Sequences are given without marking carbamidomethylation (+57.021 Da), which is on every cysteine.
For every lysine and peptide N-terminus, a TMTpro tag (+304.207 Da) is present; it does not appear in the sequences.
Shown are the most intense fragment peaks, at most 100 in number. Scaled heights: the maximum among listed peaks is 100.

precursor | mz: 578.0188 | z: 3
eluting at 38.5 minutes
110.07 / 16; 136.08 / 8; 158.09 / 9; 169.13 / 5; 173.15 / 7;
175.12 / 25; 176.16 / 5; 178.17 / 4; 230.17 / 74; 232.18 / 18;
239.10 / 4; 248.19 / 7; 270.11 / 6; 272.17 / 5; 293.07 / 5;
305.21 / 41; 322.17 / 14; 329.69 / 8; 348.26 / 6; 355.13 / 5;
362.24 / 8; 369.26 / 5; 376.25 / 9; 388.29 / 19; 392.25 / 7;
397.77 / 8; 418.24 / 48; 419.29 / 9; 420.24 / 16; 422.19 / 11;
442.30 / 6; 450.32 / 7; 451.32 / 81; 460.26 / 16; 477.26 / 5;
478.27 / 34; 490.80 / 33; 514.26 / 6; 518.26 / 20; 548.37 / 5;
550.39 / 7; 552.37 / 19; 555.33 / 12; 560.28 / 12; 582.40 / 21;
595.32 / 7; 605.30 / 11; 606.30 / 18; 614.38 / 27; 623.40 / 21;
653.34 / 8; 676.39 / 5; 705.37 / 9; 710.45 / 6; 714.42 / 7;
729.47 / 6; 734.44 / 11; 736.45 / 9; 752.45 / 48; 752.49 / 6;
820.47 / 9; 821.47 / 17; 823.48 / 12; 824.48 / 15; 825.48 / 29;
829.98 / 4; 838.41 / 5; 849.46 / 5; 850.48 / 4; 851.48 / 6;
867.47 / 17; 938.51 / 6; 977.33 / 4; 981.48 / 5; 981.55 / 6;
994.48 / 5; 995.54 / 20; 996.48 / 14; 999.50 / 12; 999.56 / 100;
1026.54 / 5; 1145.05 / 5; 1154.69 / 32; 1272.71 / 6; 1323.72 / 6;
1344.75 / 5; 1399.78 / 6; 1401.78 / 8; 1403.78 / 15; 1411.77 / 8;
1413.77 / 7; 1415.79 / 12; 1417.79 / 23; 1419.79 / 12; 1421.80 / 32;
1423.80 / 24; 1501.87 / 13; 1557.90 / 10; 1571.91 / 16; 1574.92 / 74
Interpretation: KGAN[Deamidated]EATK
Estimated confidence: high
Not ruled out: nothing close
Formula: C57[13C]21H133N13[15N]6O23; Theoretical neutral mass: 1731.0348 Da; Precursor error: -0.2 ppm; Matched intensity: 22%; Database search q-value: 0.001; Protein: NHP2-like protein 1 (Snu13, Q9D0T1); Residues: 37-44; Taxon: Mus musculus; Residues whose order the peaks leave open: none
Assigned peaks: y1 = 451.32, y2 = 552.37, y3 = 623.40, y4 = 752.45, y5 = 867.47, y6 = 938.51, y7 = 995.54, b1 2+ = 369.26, b2 2+ = 397.77, b4 2+ = 490.80, b5 2+ = 555.33, y4-H2O = 734.44, y5-H2O = 849.46, tag ion = 305.21

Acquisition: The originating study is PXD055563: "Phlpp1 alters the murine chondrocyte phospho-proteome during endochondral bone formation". Sample origin: Mus musculus. Sample conditions: material: chondrocytes; extract: total protein (unenriched); fraction: 07. Proteolysis: trypsin. The data come from Orbitrap Fusion Lumos.